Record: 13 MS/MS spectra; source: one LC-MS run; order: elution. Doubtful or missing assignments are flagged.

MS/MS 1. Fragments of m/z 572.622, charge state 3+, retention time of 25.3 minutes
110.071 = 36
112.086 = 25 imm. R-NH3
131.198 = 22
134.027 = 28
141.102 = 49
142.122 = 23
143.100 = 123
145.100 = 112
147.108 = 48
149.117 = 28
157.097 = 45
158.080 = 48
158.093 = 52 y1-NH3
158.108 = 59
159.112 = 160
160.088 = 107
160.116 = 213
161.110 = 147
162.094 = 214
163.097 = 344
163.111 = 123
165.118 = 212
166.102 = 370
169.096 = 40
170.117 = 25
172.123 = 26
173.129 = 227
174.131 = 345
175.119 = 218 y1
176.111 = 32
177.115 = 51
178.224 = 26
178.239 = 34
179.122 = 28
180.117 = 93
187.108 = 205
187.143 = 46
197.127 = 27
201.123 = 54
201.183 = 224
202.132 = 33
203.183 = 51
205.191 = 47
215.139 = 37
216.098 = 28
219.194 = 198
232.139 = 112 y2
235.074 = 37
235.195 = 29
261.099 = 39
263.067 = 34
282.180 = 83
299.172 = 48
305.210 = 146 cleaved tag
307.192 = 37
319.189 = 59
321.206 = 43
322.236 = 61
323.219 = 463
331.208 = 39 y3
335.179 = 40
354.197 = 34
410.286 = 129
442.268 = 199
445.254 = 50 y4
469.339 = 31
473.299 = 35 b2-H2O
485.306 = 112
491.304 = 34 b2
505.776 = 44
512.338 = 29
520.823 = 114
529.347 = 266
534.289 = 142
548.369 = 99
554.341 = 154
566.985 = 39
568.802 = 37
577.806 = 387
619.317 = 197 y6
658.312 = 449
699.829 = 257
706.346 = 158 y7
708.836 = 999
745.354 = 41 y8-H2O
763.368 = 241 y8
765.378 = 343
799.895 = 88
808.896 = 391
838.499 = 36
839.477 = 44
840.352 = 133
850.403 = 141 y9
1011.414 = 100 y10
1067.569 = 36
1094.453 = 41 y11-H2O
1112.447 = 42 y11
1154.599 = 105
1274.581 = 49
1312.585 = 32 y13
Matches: {"[+304.2054]-VSITC[+58.0055]SGSSSNVGR": "90%"}

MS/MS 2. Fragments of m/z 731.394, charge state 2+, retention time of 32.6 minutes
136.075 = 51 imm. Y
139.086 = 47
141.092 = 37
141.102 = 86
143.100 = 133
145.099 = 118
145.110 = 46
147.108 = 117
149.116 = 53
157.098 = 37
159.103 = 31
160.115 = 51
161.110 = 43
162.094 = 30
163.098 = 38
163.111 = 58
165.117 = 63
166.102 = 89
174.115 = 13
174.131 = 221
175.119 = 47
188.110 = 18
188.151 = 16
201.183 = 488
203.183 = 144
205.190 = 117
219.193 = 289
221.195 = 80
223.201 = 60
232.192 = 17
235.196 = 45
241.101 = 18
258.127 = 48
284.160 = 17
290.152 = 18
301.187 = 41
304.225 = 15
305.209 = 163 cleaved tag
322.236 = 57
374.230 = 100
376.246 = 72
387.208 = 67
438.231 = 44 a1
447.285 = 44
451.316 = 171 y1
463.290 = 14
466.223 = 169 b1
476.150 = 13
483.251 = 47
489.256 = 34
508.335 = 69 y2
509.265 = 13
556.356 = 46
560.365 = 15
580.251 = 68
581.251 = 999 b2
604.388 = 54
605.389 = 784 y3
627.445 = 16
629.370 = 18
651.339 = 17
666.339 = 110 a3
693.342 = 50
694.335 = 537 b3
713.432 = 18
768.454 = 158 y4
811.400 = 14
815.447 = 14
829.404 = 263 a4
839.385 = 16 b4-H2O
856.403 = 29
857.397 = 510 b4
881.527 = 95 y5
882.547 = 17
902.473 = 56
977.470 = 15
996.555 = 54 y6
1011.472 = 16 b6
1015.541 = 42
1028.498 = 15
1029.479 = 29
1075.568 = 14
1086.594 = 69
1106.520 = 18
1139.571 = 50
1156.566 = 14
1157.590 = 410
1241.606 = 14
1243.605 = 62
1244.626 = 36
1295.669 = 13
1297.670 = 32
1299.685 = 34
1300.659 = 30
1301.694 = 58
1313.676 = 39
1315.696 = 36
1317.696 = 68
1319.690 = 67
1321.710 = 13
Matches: {"[+304.2054]-C[+58.0055]DLYPGK[+304.2054]": "90%"}
Source protein: Thiol proteinase inhibitor (KNG1, A0A140T8C8); Species: Bos taurus

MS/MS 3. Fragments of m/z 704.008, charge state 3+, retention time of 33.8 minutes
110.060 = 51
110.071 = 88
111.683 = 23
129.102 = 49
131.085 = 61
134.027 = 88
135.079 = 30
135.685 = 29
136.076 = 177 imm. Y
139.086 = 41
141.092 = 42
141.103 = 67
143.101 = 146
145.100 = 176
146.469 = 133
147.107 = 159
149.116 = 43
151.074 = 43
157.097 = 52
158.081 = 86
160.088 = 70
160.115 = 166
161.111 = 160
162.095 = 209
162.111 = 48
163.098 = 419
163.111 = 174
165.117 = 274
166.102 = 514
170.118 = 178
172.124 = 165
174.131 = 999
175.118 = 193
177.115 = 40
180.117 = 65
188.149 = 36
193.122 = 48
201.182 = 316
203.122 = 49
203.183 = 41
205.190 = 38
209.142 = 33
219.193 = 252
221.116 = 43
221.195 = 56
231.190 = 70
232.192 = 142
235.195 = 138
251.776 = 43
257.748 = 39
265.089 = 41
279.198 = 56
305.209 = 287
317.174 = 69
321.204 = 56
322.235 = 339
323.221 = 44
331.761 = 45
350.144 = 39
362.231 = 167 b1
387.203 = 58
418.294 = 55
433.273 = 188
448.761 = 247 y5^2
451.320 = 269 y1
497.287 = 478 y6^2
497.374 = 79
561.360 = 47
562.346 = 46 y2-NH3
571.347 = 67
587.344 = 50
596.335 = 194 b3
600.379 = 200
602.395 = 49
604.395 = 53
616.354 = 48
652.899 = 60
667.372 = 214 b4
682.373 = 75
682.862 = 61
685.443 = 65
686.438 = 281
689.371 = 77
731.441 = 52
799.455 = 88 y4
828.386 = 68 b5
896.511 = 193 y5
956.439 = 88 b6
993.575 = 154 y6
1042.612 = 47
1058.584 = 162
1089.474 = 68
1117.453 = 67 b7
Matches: {"[+304.2054]-GSFAC[+58.0055]QC[+58.0055]PPGYQK[+304.2054]": "90%"}
Source protein: EGF-containing fibulin-like extracellular matrix protein 1 (EFEMP1, A0A3Q1MIU1); Species: Bos taurus

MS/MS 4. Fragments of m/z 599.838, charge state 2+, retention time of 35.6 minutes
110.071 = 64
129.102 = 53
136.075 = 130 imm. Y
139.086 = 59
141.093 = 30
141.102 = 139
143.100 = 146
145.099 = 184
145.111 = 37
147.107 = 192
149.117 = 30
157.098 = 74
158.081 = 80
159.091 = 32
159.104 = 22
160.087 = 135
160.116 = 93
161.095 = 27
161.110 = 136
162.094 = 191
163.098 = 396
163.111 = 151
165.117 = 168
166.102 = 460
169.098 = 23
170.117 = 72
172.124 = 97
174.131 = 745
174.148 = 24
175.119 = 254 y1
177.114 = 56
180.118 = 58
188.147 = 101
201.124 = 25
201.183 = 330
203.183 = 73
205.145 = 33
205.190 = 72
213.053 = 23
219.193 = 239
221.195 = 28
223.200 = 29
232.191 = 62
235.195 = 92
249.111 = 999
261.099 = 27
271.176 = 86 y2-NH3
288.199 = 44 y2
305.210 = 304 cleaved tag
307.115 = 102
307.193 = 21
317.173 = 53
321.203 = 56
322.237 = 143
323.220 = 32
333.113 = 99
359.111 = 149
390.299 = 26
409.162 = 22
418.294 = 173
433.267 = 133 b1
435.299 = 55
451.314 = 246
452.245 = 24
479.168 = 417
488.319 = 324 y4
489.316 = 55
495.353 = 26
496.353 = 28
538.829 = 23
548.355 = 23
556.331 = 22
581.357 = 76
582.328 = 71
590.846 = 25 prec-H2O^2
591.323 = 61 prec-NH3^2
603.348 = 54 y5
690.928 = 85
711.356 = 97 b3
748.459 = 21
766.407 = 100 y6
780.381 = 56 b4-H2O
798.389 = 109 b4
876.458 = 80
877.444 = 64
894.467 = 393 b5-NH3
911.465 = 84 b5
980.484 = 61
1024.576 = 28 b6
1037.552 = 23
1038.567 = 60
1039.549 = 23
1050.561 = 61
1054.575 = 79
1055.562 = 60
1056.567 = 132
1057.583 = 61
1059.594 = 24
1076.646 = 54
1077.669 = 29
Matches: {"(itraq8)-QYDSILR": "45%", "(itraq8)-QYDSLLR": "45%"}
Leucine and isoleucine cannot be told apart here.

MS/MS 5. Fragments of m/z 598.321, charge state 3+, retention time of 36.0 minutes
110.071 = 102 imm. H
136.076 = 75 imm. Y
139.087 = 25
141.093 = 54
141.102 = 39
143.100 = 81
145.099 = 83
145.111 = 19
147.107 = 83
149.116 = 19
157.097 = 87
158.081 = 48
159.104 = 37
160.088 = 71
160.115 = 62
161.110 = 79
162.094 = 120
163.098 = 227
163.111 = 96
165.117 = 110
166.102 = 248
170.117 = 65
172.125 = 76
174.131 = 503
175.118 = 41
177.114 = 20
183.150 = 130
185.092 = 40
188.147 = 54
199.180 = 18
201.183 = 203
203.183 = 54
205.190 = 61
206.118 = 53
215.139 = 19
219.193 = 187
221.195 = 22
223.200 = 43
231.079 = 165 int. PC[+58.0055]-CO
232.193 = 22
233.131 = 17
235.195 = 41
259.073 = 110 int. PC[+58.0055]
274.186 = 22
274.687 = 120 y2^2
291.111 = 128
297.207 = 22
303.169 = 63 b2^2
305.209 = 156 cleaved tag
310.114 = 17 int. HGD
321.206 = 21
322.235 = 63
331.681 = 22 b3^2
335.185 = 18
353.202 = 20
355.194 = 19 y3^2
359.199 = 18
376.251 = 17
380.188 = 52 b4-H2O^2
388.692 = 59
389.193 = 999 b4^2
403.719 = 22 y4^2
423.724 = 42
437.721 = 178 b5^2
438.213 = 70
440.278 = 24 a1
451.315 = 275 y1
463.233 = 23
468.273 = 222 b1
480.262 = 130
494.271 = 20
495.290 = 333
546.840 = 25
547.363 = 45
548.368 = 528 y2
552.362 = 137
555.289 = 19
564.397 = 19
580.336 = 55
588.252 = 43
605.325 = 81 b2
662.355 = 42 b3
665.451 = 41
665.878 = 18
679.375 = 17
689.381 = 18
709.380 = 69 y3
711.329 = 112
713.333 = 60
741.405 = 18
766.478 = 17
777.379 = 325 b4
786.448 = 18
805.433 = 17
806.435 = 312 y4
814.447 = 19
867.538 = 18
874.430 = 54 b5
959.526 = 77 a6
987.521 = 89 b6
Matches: {"[+304.2054]-YHGDPIPC[+58.0055]PK[+304.2054]": "90%"}
Source protein: Complement C1s subcomponent (C1S, Q0VCX1); Species: Bos taurus

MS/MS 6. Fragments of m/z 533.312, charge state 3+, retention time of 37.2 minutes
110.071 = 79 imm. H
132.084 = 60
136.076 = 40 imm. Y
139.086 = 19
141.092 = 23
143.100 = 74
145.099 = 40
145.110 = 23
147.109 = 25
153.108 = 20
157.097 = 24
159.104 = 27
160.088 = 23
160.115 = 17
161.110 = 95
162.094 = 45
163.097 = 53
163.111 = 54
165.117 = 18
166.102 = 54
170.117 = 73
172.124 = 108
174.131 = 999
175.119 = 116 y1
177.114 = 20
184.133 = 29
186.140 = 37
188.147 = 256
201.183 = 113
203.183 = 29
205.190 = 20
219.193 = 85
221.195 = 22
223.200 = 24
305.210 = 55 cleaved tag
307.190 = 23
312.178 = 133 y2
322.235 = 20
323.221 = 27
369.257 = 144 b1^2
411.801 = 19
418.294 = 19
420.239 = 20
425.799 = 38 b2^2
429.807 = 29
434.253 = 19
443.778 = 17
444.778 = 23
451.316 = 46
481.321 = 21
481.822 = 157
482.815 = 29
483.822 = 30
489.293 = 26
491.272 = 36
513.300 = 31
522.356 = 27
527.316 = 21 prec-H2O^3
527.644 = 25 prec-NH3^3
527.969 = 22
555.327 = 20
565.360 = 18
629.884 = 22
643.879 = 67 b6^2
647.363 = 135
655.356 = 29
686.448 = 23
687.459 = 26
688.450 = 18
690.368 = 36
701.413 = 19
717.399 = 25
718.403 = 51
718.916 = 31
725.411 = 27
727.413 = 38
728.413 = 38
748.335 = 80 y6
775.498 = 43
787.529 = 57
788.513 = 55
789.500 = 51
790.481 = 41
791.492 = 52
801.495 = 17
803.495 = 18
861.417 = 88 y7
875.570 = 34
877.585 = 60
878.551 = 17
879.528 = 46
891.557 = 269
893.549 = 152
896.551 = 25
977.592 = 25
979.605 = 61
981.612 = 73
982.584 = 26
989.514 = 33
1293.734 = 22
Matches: {"(itraq8)-K(itraq8)LGSYEHR": "90%"}
Source protein: Inter-alpha-trypsin inhibitor heavy chain H2 (Fragments) (ITIH2, P56651); Species: Bos taurus; Order taken from the database: G3-E6

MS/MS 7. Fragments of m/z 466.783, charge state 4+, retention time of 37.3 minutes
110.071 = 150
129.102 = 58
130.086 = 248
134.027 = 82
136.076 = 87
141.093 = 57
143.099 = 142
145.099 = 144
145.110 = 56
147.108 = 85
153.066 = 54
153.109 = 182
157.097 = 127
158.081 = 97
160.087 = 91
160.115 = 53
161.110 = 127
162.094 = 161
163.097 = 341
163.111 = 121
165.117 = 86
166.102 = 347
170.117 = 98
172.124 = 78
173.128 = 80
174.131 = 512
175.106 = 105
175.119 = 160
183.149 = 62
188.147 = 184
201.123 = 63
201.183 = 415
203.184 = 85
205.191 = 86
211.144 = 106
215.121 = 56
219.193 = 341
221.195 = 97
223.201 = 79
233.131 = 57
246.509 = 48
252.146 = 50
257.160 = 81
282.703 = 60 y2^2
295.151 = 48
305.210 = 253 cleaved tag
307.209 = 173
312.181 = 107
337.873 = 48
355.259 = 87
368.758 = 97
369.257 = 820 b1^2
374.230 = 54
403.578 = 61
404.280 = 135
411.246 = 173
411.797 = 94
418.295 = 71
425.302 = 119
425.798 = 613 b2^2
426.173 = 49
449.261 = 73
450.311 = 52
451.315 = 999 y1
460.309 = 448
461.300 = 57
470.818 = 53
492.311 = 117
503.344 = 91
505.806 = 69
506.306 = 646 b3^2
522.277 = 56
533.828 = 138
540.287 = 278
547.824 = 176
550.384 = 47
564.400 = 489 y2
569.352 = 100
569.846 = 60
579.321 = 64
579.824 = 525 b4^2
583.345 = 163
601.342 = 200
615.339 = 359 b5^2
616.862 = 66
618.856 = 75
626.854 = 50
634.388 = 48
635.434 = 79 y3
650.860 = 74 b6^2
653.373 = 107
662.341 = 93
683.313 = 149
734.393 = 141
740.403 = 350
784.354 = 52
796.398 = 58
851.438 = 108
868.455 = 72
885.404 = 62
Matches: {"[+304.2054]-K[+304.2054]LC[+58.0055]M[+15.9949]AALK[+304.2054]": "90%"}

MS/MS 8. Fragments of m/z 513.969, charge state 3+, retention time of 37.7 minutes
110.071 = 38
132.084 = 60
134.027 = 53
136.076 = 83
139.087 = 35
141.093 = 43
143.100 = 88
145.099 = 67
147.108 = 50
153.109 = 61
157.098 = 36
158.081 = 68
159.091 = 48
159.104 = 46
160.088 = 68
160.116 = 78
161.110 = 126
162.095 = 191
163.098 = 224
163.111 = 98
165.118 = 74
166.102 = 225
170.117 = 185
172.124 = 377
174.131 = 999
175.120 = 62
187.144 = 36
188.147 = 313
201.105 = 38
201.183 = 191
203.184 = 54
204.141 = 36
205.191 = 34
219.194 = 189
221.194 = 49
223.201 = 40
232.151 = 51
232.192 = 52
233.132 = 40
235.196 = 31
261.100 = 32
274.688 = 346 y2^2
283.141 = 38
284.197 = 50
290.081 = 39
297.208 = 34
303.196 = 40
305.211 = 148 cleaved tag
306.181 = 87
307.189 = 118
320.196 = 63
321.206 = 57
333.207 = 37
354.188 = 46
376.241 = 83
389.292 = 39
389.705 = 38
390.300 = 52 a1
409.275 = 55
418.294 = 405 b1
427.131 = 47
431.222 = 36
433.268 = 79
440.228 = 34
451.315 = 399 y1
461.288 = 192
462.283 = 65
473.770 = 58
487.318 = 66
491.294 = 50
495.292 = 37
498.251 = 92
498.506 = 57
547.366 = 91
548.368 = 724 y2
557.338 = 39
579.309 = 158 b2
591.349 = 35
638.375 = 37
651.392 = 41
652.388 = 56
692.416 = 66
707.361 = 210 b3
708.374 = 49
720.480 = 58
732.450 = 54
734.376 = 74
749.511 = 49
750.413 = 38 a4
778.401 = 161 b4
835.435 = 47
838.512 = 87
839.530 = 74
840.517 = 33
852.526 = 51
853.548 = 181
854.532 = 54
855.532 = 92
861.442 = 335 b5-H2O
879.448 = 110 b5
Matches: {"[+304.2054]-LC[+58.0055]QATLPK[+304.2054]": "90%"}
Source protein: Complement factor properdin (CFP, Q17QC8); Species: Bos taurus

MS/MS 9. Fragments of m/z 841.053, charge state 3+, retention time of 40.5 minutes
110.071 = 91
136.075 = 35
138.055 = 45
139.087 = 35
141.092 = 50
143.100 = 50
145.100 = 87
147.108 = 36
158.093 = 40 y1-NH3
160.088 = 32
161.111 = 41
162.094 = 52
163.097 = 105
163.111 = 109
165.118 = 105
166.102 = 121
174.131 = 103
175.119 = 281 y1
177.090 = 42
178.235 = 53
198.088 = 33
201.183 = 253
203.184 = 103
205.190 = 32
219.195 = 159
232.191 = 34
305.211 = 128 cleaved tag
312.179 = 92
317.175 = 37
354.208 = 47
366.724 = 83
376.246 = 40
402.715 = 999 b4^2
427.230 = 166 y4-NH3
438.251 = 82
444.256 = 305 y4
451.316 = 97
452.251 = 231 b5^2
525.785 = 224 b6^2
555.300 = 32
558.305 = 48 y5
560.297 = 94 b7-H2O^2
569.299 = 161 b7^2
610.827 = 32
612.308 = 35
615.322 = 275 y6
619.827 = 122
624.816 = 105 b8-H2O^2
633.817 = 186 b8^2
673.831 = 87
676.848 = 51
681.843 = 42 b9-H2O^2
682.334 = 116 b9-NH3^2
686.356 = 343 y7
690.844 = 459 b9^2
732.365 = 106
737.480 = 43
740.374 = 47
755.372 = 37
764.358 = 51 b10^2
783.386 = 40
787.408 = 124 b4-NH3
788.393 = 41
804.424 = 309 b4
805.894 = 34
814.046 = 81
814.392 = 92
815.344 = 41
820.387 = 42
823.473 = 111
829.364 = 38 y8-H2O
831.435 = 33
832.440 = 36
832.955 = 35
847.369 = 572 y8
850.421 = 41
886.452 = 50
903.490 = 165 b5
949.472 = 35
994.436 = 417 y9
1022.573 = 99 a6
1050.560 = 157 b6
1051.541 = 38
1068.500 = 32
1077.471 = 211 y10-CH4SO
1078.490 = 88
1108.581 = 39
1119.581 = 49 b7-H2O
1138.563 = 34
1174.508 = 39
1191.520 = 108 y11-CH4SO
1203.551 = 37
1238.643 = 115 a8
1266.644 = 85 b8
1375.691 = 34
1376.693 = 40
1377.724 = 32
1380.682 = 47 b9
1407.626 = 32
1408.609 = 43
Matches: {"[+304.2054]-NRNDVFSENM[+15.9949]FC[+58.0055]AGNPATR": "90%"}
Source protein: Complement C1r subcomponent (C1R, A0A3Q1MGP1); Species: Bos taurus

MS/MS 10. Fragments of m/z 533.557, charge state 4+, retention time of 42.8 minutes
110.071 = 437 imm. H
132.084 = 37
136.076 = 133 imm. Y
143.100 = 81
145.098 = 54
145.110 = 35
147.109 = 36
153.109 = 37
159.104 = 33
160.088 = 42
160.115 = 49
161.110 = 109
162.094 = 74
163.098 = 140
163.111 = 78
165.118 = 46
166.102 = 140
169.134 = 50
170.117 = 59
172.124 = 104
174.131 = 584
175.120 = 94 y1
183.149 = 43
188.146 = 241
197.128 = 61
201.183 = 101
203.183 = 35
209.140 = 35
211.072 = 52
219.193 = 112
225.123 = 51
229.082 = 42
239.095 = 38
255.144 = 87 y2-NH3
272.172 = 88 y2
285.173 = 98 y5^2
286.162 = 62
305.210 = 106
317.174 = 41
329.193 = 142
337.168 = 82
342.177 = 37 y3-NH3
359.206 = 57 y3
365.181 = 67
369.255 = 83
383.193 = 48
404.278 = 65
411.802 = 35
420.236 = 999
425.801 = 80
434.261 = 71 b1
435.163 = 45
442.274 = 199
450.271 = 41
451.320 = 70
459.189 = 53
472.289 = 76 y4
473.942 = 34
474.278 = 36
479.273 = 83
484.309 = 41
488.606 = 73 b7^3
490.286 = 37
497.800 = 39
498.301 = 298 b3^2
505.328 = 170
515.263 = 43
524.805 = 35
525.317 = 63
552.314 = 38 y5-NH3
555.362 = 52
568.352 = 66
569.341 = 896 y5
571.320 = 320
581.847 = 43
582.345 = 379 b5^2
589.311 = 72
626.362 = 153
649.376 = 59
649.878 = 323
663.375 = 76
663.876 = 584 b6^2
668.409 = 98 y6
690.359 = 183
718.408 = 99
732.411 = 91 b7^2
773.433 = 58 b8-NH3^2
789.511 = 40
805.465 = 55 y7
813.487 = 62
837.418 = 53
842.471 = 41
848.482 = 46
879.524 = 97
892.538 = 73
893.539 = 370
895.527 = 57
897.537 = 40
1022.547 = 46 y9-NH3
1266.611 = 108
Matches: {"(itraq8)-EEK(itraq8)PAYHVPLSPR": "99%"}
Source protein: Coagulation factor V (F5, Q28107); Species: Bos taurus; Order taken from the database: E2-K3, P4-A5

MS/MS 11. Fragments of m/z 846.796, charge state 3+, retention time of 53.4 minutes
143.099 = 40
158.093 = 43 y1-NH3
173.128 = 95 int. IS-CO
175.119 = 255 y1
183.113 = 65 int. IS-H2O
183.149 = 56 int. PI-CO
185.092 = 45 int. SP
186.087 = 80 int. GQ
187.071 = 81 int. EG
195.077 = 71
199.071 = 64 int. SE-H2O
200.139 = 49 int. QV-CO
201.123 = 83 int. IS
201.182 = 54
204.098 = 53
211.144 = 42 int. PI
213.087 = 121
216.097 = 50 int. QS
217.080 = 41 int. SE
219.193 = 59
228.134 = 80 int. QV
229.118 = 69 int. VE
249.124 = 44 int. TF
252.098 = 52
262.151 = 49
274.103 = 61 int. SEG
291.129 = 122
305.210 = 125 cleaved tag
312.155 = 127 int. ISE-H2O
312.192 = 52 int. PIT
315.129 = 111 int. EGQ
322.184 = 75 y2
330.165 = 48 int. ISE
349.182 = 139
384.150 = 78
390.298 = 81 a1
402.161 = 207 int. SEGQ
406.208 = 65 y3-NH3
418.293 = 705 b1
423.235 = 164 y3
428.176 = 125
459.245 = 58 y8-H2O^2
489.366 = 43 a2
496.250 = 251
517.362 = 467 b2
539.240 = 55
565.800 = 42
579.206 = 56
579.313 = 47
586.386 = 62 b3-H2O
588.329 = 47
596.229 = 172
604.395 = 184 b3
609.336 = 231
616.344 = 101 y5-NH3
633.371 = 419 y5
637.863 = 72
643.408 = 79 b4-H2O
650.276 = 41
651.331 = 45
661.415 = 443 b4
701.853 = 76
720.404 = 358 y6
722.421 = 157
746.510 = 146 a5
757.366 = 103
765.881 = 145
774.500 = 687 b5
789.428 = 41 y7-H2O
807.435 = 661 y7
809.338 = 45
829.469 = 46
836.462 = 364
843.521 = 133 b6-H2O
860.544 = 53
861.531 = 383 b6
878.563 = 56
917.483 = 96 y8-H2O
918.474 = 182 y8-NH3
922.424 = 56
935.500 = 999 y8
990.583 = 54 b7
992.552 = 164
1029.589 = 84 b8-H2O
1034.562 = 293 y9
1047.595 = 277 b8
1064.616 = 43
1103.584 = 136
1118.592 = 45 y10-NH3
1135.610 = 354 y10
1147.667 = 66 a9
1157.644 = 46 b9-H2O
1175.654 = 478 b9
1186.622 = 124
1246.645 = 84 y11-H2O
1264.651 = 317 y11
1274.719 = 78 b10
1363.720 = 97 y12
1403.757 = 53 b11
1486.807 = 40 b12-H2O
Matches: {"(itraq8)-IVSGISEGQVETVQSSPITFR": "99%"}
Order taken from the database: P17-I18

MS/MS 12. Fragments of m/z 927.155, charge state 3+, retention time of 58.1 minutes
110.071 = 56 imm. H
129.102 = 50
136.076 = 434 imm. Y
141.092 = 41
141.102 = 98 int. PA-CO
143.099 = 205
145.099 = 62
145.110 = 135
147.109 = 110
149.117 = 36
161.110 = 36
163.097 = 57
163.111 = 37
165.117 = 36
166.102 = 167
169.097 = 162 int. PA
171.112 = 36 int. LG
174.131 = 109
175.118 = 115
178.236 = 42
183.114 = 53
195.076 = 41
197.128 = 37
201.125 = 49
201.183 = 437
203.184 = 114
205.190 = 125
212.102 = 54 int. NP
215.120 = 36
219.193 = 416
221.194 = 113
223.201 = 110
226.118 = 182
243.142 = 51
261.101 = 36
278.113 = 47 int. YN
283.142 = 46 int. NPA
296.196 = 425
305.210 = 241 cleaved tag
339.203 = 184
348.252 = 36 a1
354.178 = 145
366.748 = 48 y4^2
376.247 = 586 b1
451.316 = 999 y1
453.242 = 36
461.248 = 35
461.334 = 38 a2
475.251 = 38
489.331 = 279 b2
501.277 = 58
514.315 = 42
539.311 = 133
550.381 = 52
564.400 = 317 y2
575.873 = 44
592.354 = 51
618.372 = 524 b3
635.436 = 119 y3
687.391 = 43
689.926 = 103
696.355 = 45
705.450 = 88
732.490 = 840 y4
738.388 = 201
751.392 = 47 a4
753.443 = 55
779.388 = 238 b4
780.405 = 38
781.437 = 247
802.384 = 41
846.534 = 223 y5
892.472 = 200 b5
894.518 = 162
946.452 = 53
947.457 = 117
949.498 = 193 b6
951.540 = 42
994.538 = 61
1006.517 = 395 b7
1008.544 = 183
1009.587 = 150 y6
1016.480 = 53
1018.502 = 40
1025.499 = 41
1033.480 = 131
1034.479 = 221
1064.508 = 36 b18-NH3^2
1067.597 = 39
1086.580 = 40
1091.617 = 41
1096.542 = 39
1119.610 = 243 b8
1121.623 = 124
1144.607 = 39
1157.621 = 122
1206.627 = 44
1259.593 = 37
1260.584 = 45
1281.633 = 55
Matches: {"[+304.2054]-ALEC[+58.0055]LGGIGPSGHTDYNPALK[+304.2054]": "90%"}
Source protein: Ig heavy chain variable region (A0A6B9SBL4); Species: Bos taurus

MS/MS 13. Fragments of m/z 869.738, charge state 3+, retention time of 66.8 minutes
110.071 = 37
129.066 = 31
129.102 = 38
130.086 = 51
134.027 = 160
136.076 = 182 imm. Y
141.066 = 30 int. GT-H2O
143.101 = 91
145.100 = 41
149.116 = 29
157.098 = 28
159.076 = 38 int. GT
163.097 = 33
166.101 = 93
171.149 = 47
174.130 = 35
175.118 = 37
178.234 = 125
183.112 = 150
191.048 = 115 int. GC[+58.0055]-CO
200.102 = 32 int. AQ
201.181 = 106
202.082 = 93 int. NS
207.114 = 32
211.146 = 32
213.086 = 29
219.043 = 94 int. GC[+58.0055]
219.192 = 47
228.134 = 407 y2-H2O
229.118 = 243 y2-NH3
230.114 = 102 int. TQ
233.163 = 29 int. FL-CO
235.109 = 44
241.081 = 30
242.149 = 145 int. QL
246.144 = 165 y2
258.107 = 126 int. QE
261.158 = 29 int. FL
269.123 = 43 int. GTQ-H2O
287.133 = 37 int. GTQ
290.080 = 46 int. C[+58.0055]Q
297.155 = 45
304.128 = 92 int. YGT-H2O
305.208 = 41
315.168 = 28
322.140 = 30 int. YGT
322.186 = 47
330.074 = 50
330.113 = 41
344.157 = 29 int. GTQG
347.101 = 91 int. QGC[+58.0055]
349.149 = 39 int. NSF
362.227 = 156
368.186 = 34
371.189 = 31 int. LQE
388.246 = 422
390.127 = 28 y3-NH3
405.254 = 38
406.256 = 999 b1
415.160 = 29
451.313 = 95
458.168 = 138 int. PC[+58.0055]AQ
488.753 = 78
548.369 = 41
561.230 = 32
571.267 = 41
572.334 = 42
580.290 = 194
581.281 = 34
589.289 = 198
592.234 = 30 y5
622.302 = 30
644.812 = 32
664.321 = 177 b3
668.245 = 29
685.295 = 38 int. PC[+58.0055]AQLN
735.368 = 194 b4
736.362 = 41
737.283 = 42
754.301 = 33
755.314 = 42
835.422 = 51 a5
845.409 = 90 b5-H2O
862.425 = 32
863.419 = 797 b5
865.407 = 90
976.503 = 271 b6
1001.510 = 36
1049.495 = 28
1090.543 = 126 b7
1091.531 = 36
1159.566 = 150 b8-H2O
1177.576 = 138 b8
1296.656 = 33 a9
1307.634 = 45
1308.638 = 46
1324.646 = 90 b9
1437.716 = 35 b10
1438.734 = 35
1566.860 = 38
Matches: {"[+304.2054]-TPC[+58.0055]AQLNSFLQEYGTQGC[+58.0055]QV": "90%"}

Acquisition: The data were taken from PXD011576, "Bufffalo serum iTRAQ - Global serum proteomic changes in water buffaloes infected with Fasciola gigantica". Taxonomy: Bos taurus. The sample: material: serum; extract: abundant protein depletion (ProteoMiner), tryptic peptides. Proteolysis: trypsin. How were the spectra acquired? On LTQ Orbitrap, using HCD.